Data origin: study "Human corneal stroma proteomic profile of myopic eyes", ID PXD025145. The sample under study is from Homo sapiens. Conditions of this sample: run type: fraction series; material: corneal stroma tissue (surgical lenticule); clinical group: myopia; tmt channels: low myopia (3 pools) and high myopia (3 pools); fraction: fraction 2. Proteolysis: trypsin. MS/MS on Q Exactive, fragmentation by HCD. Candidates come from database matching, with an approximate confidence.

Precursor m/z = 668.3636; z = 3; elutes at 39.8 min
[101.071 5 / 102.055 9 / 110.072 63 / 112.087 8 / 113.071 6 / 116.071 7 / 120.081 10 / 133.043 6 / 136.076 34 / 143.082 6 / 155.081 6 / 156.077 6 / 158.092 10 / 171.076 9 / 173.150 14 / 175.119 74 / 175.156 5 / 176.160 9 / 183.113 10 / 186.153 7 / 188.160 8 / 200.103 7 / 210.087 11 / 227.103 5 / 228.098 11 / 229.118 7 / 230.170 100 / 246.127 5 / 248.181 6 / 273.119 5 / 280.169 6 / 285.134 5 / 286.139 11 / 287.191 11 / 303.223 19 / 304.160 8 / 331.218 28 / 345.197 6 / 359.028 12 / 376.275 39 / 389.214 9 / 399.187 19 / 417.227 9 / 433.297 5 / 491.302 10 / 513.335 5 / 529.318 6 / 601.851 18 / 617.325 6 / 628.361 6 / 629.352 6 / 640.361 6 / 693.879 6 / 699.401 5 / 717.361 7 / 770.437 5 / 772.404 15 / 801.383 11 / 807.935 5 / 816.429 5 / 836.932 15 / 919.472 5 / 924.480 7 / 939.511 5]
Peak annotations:
m/z 175.119: y1+ +R
m/z 389.214: y3+ +VD
m/z 617.325: y5+ +VE
m/z 601.851: y8++ +VK[+229.1629]E
m/z 836.932: y12++
m/z 331.218: b1+ +[+229.1629]-T
m/z 801.383: b5+
m/z 629.352: b7++ +VK[+229.1629]
m/z 693.879: b8++ +E
m/z 807.935: b10++ +VE
m/z 158.092: y1-NH3+
m/z 273.119: y2-NH3+
m/z 303.223: a1+
m/z 529.318: a3+
m/z 102.055: imm. E
m/z 112.087: imm. R-NH3
m/z 230.170: whole tag
Best match: [+229.1629]-TPEEDVK[+229.1629]EVEVDR, 98%
Modifications: a TMT 6/10/11-plex tag on the N-terminus and a TMT 6/10/11-plex tag on K7; Formula: C80[13C]8H145N19[15N]2O31; Precursor error: +3.3 ppm; Backbone bonds with an ion: 6 of 12; Protein's organism: Homo sapiens; Neutral mass: 2002.069 Da; Stretches of unproven order: P2-D5, V6-K7, V9-E10, V11-D12